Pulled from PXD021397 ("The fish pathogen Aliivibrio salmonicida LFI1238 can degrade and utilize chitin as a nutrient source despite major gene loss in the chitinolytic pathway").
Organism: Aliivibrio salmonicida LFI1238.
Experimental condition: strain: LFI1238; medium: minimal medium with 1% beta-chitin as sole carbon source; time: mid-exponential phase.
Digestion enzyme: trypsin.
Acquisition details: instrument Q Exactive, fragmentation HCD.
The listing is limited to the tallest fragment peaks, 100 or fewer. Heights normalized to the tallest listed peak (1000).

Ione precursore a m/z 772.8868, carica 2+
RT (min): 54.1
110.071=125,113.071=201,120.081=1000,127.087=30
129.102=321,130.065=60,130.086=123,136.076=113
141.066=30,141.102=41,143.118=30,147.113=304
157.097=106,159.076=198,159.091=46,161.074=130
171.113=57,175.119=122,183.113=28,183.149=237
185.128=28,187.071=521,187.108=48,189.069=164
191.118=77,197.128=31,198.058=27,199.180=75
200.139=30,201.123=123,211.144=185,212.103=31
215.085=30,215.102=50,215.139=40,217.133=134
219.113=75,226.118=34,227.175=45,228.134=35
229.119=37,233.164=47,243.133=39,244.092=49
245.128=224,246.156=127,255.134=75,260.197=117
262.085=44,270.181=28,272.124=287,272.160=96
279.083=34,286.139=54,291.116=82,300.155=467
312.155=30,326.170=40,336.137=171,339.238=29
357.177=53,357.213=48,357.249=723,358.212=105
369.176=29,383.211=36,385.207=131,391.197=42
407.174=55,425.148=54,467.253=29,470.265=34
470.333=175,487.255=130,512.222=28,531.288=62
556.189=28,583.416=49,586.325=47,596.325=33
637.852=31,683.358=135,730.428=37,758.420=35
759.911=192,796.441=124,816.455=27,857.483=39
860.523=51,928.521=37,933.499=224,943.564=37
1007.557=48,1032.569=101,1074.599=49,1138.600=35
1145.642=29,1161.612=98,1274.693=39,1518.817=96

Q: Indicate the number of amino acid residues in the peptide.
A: The peptide is 13 residues long.

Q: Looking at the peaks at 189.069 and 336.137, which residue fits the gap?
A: For a gap of 147.068, the match is phenylalanine (F), with residue mass 147.068.

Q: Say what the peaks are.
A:
147.113,y1 +K
260.197,y2 +L
357.249,y3 +P
470.333,y4 +L
583.416,y5 +L
860.523,y7 +NY
1007.557,y8 +M[Oxidation]
1138.600,y9 +M
189.069,b2 +GM
336.137,b3 +F
407.174,b4 +A
129.102,y1-H2O
130.086,y1-NH3
339.238,y3-H2O
943.564,y8-CH4SO
1074.599,y9-CH4SO
1145.642,y10-CH4SO
161.074,a2
391.197,internal NYL
425.148,internal M[Oxidation]NY
556.189,internal MM[Oxidation]NY
120.081,imm. F
136.076,imm. Y

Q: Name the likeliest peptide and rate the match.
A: GMFAMM[Oxidation]NYLLPLK - 98%
Likely interfering peptide: DALLGVDIPFIEVHLSNVHAR [z=3] - y1 175.119, b2 187.071, y2 246.156, b3 300.155, y5 596.325, y6 683.358, y7 796.441, y8 933.499, y9 1032.569, y10 1161.612, y11 1274.693, y13 1518.817